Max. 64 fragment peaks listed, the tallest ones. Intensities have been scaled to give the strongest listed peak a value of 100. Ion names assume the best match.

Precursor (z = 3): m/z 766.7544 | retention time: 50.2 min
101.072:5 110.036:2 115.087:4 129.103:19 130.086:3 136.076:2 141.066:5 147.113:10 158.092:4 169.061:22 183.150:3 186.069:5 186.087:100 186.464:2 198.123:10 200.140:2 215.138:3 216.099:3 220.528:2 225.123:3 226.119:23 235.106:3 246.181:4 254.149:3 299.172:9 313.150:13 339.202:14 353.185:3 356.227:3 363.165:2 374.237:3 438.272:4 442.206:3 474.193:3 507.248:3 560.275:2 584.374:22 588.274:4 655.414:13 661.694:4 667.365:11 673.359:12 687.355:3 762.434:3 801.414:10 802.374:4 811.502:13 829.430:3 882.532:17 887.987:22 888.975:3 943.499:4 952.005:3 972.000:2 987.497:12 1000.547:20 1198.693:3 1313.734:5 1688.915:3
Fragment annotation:
101.072	immonium Q
129.103	y1-H2O
130.086	y1-NH3
147.113	y1
158.092	a2
169.061	b2-NH3
186.087	b2
198.123	int. PQ-CO
200.140	int. KA
216.099	int. QS
226.119	int. PQ
235.106	int. SF
246.181	y2
299.172	b3
313.150	int. PQS
339.202	int. LPQ
356.227	y3-H2O
363.165	int. QSF
374.237	y3
438.272	int. PLQV
507.248	b5-NH3
584.374	y5
588.274	int. PQSFQ
655.414	y6
667.365	y19+++
762.434	y15-NH3++
811.502	y8
882.532	y9
887.987	y17++
943.499	y18-NH3++
952.005	y18++
1000.547	y19++
1198.693	y12
1313.734	y13
Sequence: ANLPQSFQVDTSKAGVAPLQVK
Posterior probability: 0.99
Calculated monoisotopic mass: 2297.2379 Da; Cleavages seen: 13 of 21; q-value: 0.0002; Neutral mass: 2297.241 Da; Order not fixed by the main ion series: A1-N2, S6-V9, T11-K13, G15-V16, P18-L19

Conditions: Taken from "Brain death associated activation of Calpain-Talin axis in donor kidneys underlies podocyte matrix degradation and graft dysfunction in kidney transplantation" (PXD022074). Sample source (organism): Homo sapiens. Experimental condition: run type: fraction series; material: kidney cortex biopsy, pooled; fraction: gel slice 05. Digestion protease: trypsin. These spectra were measured on Q Exactive HF.